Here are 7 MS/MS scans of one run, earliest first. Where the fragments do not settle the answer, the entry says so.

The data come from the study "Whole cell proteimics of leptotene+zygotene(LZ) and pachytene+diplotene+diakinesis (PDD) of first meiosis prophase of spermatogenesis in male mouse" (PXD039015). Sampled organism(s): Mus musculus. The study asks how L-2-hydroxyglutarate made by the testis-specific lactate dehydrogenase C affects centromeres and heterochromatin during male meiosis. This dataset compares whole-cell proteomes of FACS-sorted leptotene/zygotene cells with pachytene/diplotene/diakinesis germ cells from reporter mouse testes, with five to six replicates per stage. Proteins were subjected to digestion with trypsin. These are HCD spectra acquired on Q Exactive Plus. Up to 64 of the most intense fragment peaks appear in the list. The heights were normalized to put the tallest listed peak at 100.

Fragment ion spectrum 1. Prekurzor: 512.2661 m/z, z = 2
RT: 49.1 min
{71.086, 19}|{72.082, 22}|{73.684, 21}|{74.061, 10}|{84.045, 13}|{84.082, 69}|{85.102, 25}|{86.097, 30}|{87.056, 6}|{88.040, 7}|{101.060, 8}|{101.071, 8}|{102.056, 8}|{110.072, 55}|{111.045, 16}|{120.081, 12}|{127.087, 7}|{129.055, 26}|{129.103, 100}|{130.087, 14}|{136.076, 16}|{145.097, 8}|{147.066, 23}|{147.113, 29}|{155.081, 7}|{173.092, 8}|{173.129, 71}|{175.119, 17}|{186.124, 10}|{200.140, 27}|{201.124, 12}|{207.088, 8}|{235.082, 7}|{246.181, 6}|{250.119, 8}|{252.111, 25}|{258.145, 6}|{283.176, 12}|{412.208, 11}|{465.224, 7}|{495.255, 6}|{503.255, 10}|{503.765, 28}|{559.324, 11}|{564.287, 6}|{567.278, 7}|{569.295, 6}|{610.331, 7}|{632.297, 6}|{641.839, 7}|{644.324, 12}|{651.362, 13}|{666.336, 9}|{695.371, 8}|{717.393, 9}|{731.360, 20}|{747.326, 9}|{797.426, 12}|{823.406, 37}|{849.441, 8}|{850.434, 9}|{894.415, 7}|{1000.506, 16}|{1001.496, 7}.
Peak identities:
| m/z | ion |
|---|---|
| 175.119 | y1 +R |
| 503.255 | y4 +EQA |
| 632.297 | b5-18 |
| 74.061 | imm. T |
| 84.045 | imm. E-18 |
| 84.082 | imm. K-17 |
| 101.071 | imm. Q |
| 102.056 | imm. E |
| 136.076 | imm. Y |
Best match: KYTQEQAR
Confidence in the match: 65%
Precursor neutral mass: 1022.518 Da

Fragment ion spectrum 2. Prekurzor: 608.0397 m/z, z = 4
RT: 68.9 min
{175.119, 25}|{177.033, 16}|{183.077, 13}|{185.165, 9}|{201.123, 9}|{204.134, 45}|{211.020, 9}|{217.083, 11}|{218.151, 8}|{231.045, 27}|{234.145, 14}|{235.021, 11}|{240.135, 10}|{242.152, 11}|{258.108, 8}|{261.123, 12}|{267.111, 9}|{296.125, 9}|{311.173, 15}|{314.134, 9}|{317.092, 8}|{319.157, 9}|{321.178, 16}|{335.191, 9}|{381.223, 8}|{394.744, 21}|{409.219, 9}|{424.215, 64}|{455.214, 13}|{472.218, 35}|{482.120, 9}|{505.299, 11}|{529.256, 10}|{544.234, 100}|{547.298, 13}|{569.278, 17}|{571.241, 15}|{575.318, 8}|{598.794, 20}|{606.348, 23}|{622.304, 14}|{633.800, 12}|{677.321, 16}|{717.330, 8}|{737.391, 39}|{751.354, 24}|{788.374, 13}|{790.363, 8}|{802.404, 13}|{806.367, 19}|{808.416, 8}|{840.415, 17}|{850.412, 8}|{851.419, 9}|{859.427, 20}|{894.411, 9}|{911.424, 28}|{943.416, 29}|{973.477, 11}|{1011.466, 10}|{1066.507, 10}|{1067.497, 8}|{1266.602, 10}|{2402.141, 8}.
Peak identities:
| m/z | ion |
|---|---|
| 234.145 | y2 +SK |
| 335.191 | y3 +T |
| 622.304 | y6 +ESA |
| 751.354 | y7 +E |
| 850.412 | y8 +V |
| 1066.507 | b10 |
| 569.278 | b11^2 +A |
| 1266.602 | b12 +E |
| 633.800 | b12^2 |
| 455.214 | b13^3 +P |
| 790.363 | b15^2 +SE |
| 717.330 | b14-17^2 |
Best match: VKEPSHDTTAAEPSEVEESATSK
Confidence in the match: 90%
Precursor neutral mass: 2428.130 Da

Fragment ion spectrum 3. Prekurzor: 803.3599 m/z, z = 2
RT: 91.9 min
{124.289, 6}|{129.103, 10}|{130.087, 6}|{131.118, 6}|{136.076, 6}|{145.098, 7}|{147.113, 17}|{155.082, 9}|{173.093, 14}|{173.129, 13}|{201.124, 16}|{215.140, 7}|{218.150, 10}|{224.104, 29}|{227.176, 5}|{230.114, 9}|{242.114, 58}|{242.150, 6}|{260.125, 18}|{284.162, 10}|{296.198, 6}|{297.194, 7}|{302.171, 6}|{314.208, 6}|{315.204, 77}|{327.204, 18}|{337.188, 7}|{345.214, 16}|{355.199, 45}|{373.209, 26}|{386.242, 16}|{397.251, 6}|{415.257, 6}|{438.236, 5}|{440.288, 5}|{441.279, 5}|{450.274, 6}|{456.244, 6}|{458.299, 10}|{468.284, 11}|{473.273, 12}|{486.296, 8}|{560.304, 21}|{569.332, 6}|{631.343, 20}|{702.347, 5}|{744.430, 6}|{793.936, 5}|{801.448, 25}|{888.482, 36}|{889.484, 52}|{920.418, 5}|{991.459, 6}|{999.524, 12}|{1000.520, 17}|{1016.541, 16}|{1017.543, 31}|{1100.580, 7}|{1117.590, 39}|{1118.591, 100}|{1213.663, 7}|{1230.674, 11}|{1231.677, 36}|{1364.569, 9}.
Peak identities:
| m/z | ion |
|---|---|
| 147.113 | y1 +K |
| 702.347 | y6 |
| 920.418 | y8 +SM |
| 991.459 | y9 +A |
| 1364.569 | y12 +DEE |
| 242.150 | b2 +LQ |
| 129.103 | y1-18 |
| 130.087 | y1-17 |
| 136.076 | imm. Y |
Best match: LQDEEASMGTFYSK
Confidence in the match: 90%
Precursor neutral mass: 1604.705 Da
Likely also present: ATSLLTQSGLASSAPAK (2+), giving b2 173.093, y2 218.150, b3 260.125, y3 315.204, b4 373.209, y4 386.242, y5 473.273, b5 486.296, y6 560.304, y7 631.343, y8 744.430, y9 801.448, y10 888.482, y11 1016.541, y12 1117.590, y13 1230.674

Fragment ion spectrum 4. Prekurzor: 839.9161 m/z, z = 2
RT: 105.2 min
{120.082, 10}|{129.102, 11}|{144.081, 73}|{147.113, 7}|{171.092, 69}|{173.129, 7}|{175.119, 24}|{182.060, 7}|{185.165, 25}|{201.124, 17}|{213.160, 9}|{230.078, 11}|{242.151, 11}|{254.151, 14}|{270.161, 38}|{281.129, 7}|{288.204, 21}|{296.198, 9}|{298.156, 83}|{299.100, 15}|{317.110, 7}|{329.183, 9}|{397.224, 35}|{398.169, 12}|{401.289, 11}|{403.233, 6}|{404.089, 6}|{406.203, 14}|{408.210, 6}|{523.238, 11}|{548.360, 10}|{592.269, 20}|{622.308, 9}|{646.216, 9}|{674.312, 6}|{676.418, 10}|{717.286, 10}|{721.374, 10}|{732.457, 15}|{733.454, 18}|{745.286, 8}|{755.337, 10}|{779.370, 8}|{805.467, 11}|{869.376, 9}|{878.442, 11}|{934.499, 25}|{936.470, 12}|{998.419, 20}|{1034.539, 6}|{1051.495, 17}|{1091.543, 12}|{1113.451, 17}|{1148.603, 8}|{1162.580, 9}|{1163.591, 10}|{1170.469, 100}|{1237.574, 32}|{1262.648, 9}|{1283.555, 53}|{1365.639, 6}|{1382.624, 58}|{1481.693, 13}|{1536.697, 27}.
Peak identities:
| m/z | ion |
|---|---|
| 147.113 | y1 +K |
| 408.210 | y4 +SSS |
| 523.238 | y5 +D |
| 622.308 | y6 +V |
| 721.374 | y7 +V |
| 936.470 | y9 +SQ |
| 1051.495 | y10 +D |
| 1237.574 | y11 +W |
| 1365.639 | y12 +Q |
| 201.124 | b2 +IS |
| 129.102 | y1-18 |
| 674.312 | y12-18^2 |
| 296.198 | b3-18 |
| 173.129 | a2 |
Best match: ISLQWDSQVVDSSSK
Confidence in the match: 90%
Precursor neutral mass: 1677.818 Da

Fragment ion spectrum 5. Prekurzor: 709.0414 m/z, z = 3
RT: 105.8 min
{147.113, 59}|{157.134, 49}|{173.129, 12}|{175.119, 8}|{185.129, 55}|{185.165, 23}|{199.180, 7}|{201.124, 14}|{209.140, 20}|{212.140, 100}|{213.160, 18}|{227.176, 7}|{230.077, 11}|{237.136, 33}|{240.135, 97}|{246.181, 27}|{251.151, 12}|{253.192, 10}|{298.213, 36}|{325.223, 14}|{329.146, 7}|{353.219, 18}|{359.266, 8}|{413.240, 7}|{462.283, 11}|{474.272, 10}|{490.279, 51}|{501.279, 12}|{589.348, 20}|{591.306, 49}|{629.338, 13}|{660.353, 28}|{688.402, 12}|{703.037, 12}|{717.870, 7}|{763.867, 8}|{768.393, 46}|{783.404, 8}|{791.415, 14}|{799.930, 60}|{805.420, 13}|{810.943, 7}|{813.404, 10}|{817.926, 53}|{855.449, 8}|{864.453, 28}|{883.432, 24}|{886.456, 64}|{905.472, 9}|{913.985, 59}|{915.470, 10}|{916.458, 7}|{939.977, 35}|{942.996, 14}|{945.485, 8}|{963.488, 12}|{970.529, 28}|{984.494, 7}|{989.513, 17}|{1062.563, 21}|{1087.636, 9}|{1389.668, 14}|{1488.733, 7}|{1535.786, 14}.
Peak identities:
| m/z | ion |
|---|---|
| 175.119 | y1 +R |
| 501.279 | y4 +PQT |
| 915.470 | y8 |
| 984.494 | b9 |
| 791.415 | y15-17^2 |
| 916.458 | b17-18^2 |
| 703.037 | prec-18^3 |
Best match: REQIPAGTMLLAVEDPQTR
Confidence in the match: 55%
Precursor neutral mass: 2124.102 Da

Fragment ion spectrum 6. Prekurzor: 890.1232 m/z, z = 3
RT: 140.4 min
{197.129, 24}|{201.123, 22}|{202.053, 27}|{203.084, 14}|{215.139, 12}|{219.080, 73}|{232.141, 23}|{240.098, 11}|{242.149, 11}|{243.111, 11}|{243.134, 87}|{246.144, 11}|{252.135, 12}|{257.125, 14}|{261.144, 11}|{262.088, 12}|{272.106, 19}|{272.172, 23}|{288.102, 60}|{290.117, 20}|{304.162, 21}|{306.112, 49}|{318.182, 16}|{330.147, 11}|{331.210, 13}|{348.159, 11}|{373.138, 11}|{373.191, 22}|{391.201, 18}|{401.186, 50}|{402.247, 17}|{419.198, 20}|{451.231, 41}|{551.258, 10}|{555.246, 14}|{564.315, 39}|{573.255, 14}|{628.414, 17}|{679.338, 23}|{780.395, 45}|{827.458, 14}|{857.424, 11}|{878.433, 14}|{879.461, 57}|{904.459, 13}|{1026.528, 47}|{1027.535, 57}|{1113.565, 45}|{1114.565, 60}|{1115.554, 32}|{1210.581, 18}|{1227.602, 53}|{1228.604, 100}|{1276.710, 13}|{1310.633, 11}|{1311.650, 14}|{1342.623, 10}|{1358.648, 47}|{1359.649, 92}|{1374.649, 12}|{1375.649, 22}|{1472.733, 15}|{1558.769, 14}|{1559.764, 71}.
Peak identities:
| m/z | ion |
|---|---|
| 261.144 | y2 +EL |
| 373.138 | b4 |
| 573.255 | b6 +TV |
| 243.134 | y2-18 |
| 240.098 | b3-18 |
| 555.246 | b6-18 |
Best match: AGEDTVTGTLQASASSIHALQQQLEL
Confidence in the match: 60%
Precursor neutral mass: 2667.348 Da
Likely also present: AM[+15.9949]SIMNSFVTDIFER (2+), giving b2 219.080, y2 304.162, b3 306.112, b4 419.198, y3 451.231, y4 564.315, y5 679.338, y7 879.461, y8 1026.528, y10 1227.602, y11 1358.648

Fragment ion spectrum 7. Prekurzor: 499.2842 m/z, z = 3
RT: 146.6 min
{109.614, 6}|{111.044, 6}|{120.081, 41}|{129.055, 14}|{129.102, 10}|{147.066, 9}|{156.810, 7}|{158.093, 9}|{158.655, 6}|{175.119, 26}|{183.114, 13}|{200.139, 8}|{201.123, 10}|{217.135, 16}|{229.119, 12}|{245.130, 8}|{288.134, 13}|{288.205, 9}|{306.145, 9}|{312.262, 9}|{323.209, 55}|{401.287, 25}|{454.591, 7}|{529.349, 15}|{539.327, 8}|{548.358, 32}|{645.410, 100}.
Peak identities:
| m/z | ion |
|---|---|
| 175.119 | y1 +R |
| 288.205 | y2 +L |
| 401.287 | y3 +L |
| 548.358 | y4 +F |
| 645.410 | y5 +P |
| 323.209 | y5^2 |
| 229.119 | b2 +EV |
| 158.093 | y1-17 |
| 201.123 | a2 |
| 217.135 | internal PF-28 |
| 245.130 | internal PF |
| 288.134 | internal FGT-18 |
| 306.145 | internal FGT |
| 120.081 | imm. F |
Best match: EVFGTFGIPFLLR
Confidence in the match: 99%
Precursor neutral mass: 1494.831 Da